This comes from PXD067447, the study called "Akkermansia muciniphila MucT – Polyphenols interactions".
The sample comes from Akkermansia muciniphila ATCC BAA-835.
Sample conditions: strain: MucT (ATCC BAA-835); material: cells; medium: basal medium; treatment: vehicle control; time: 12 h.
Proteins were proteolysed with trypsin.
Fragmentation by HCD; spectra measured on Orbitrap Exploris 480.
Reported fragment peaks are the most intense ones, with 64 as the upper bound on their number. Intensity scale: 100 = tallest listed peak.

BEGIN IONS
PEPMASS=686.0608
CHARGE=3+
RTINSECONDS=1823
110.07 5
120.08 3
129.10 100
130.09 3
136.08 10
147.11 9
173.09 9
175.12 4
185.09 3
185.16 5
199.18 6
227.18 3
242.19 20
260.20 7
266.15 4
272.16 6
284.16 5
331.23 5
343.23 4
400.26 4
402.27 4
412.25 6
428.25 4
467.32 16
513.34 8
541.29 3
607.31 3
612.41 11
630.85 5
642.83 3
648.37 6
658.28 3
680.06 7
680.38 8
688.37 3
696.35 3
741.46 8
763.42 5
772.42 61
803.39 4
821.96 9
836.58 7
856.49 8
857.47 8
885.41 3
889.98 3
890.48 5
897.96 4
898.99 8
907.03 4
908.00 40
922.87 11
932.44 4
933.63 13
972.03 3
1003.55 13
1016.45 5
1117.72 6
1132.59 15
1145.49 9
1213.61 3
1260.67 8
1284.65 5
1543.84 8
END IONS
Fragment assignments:
147.11 y1
260.20 y2
331.23 y3
402.27 y4
612.41 y6
741.46 y7
856.49 y8
1003.55 y9
1132.59 y10
1260.67 y11
630.85 y11++
680.38 y12++
1543.84 y14
772.42 y14++
821.96 y15++
857.47 y16++
908.00 y17++
648.37 y18+++
242.19 b2
343.23 b3
513.34 b5
898.99 b17++
129.10 y1-H2O
130.09 y1-NH3
763.42 y14-H2O++
889.98 b17-H2O++
890.48 b17-NH3++
680.06 p-H2O+++
173.09 internal TA
185.09 internal PS
266.15 internal VPS-H2O
272.16 internal TAV
284.16 internal VPS
412.25 internal PSVK
541.29 internal PSVKE
688.37 internal PSVKEF
120.08 F immonium
ID: LKTAVPSVKEFDEPLAALK (99%)
Modified residues: none | Elemental formula: C95H158N22O28 | Backbone bonds with an ion: 16 of 18 | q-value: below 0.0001 | Protein match: Redoxin domain protein (Amuc_2173, B2UPV2) | Species: Akkermansia muciniphila